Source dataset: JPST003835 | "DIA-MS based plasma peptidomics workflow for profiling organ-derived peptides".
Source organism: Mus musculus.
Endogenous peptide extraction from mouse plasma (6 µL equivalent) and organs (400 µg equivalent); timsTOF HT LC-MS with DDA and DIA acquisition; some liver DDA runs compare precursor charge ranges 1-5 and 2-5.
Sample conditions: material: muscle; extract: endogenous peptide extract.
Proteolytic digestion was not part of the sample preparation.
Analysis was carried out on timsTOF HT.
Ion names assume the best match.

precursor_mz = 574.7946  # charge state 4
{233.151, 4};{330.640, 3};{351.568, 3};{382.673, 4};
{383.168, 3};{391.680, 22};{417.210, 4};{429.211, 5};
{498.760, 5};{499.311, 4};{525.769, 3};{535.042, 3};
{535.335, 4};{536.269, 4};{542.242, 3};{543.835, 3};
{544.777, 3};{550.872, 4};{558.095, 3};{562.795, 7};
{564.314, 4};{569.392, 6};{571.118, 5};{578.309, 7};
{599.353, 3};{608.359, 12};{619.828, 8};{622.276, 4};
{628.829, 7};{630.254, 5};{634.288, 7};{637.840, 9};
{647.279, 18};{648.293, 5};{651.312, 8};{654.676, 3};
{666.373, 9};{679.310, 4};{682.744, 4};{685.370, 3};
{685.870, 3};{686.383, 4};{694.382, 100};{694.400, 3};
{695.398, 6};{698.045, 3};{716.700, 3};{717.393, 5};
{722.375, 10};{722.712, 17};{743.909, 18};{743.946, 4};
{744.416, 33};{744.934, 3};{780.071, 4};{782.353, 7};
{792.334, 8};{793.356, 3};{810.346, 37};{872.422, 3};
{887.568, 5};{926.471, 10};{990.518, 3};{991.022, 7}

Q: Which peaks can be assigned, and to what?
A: 233.15 y2, 887.57 y8, 543.84 y10++, 608.36 y11++, 694.38 y13++, 743.91 y14++, 926.47 y17++, 990.52 y18++, 722.38 y20+++, 647.28 b6, 810.35 b7, 542.24 b15+++, 499.31 y9-H2O++, 599.35 y11-H2O++, 685.37 y13-H2O++, 685.87 y13-NH3++, 630.25 b6-NH3, 792.33 b7-H2O, 782.35 a7, 429.21 int GQKD, 722.71 y20+++ 13C, 991.02 y18++ 13C

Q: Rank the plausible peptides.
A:
1. MGQKDSYVGDEAQSKRGILTL	99%

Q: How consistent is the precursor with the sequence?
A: Calculation gives m/z 574.7955, hence an error of -1.6 ppm.

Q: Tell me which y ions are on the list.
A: y2, y8, y10, y11, y13, y14, y17, y18 and y20.